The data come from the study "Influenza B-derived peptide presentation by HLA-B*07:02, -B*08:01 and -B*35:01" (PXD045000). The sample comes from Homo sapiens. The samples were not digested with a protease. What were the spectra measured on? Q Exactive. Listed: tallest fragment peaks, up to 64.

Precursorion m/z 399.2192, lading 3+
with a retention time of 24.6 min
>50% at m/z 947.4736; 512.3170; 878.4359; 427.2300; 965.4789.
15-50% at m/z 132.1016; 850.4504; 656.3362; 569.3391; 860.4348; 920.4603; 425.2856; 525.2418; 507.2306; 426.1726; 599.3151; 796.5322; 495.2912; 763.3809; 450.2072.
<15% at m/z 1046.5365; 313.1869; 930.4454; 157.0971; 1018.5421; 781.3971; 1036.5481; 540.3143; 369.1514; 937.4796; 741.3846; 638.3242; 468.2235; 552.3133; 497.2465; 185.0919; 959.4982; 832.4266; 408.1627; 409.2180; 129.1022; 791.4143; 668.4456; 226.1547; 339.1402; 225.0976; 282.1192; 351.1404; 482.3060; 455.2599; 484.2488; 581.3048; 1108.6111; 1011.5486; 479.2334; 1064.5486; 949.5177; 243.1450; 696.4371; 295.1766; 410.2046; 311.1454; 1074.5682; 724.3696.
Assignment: SPKNIGGSHSVL (confidence 0.99)
Modified residues: none; Cleavages seen: 9 of 11; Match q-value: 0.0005; Organism: Homo sapiens; Precursor neutral mass: 1194.636 Da; Residues whose order the peaks leave open: G7-S8, H9-S10
Explained peaks:
- y1, 132.1016
- b3++, 157.0971
- b2, 185.0919
- int. SH, 225.0976
- int. PK, 226.1547
- int. KN, 243.1450
- int. GSH, 282.1192
- b3-H2O, 295.1766
- b3, 313.1869
- int. GGSH, 339.1402
- int. GSHS, 369.1514
- b4-H2O, 409.2180
- b4-NH3, 410.2046
- b4, 427.2300
- y4, 455.2599
- a5, 512.3170
- b5, 540.3143
- y6-H2O, 581.3048
- y6, 599.3151
- y7-H2O, 638.3242
- y7, 656.3362
- b8, 741.3846
- b9-H2O, 860.4348
- a10, 937.4796
- b10-H2O, 947.4736
- b10, 965.4789
- y10, 1011.5486
- a11, 1036.5481
- b11-H2O, 1046.5365
- b11, 1064.5486
- y11, 1108.6111